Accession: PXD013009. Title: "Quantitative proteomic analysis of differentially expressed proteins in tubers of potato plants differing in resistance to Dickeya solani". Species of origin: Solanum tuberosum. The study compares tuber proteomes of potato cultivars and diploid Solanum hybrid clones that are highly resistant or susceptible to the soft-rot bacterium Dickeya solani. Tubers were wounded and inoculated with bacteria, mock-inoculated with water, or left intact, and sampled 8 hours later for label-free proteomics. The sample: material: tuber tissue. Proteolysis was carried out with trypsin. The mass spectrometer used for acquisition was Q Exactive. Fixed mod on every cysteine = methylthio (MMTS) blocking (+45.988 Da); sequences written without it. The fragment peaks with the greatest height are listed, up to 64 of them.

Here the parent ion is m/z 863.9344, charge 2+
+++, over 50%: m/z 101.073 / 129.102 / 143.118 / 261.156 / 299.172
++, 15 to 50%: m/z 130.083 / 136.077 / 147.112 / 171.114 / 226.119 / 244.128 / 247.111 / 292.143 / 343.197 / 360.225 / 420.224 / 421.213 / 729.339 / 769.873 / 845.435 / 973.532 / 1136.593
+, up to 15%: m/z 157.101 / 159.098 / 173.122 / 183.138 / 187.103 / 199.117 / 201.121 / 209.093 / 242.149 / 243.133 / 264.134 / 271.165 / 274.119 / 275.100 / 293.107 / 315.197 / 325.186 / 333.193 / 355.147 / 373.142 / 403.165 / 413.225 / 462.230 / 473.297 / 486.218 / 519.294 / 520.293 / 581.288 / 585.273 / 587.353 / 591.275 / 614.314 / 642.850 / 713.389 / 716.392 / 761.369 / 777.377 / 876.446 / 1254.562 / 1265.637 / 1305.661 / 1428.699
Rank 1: GIQYEYKEENLVNK (confidence 99%)
Mods: none
Molecular formula: C77H119N19O26
Calculated mass: 1725.8574 Da
Explained intensity: 55%
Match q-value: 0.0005
Source protein: Glutathione S-transferase (LOC102602024, M1B690)
Position in protein: 27-40
Species: Solanum tuberosum
Order taken from the database: G1-I2
Peak labels: y1 (147.112) | y2 (261.156) | y3 (360.225) | y5 (587.353) | y6 (716.392) | y7 (845.435) | y8 (973.532) | y9 (1136.593) | y10 (1265.637) | y11 (1428.699) | b2 (171.114) | b3 (299.172) | b4 (462.230) | b5 (591.275) | b10 (1254.562) | y1-H2O (129.102) | y2-NH3 (244.128) | y3-NH3 (343.197) | y12-H2O 2+ (769.873) | a2 (143.118) | internal IQ (242.149) | internal EENL (486.218) | imm Y (136.077)